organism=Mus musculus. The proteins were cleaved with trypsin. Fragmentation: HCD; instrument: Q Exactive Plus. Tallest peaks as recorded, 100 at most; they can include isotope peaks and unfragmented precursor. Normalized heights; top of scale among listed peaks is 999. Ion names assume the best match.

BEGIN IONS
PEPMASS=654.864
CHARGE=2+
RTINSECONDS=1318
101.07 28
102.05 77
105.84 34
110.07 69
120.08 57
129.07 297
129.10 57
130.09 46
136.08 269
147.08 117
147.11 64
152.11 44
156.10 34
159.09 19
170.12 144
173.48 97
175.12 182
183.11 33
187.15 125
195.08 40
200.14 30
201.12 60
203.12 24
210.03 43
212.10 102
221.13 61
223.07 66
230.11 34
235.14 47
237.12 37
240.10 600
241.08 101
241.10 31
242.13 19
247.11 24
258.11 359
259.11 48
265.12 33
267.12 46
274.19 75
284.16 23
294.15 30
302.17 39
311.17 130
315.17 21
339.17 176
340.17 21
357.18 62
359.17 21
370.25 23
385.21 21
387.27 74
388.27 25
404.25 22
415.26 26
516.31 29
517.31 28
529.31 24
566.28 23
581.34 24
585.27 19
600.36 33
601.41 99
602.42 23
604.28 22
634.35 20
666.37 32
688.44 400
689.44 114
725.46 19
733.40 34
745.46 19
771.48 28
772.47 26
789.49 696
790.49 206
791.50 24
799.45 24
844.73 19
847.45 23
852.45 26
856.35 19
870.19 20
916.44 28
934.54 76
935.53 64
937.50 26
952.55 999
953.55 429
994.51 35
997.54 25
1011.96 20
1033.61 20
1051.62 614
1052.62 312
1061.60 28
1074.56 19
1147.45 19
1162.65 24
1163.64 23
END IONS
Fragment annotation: 175.12 -> y1, 274.19 -> y2, 387.27 -> y3, 601.41 -> y4, 688.44 -> y5, 789.49 -> y6, 952.55 -> y7, 1051.62 -> y8, 258.11 -> b2, 357.18 -> b3, 370.25 -> y3-NH3, 771.48 -> y6-H2O, 934.54 -> y7-H2O, 935.53 -> y7-NH3, 1033.61 -> y8-H2O, 1162.65 -> y9-NH3, 581.34 -> y9-H2O++, 240.10 -> b2-H2O, 339.17 -> b3-H2O, 102.05 -> a1, 230.11 -> a2, 237.12 -> int YT-CO, 247.11 -> int YT-H2O, 265.12 -> int YT, 284.16 -> int SK[hydroxyisobutyryl]-H2O, 302.17 -> int SK[hydroxyisobutyryl], 516.31 -> int TSK[hydroxyisobutyryl]L, 101.07 -> imm. Q, 136.08 -> imm. Y, 259.11 -> b2 isotope, 340.17 -> b3-H2O isotope, 689.44 -> y5 isotope, 790.49 -> y6 isotope, 791.50 -> y6 2nd isotope, 953.55 -> y7 isotope, 1052.62 -> y8 isotope
Possible sequences:
- EQVYTSK[hydroxyisobutyryl]LVR [90%]
Elemental formula: C58H97N15O19 | Theoretical neutral mass: 1307.7085 Da | Matched intensity: 69% | Organism: Mus musculus | Precursor neutral mass: 1307.713 Da